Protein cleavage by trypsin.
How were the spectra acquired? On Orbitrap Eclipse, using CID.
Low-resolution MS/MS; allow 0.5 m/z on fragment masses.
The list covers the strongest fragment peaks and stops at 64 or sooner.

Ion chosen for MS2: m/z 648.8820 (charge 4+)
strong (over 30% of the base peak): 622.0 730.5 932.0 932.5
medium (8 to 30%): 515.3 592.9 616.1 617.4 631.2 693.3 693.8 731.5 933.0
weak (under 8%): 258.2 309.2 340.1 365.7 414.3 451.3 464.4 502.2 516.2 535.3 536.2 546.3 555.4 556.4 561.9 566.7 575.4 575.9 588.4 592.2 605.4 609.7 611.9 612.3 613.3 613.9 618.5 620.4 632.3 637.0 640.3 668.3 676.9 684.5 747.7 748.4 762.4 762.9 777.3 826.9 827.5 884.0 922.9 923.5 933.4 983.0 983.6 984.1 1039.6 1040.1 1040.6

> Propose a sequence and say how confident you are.
(+304.21)-VAAALPLESTLTVVTHGLPTAAR
Assignment confidence: 0.99
Close rivals: none close

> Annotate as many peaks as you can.
y5 (515.3) | y5+i (516.2) | b3 (546.3) | y12²⁺ (611.9) | y18-H2O³⁺ or y18-NH3³⁺ (616.1) | b4 (617.4) | b4+i (618.5) | y18³⁺ (622.0) | b5 (730.5) | b5+i (731.5) | y18²⁺ (932.5)

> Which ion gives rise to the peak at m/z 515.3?
mz=515.3; ion=y5; description=the last 5 residues (PTAAR), charge 1+

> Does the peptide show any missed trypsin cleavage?
No missed sites.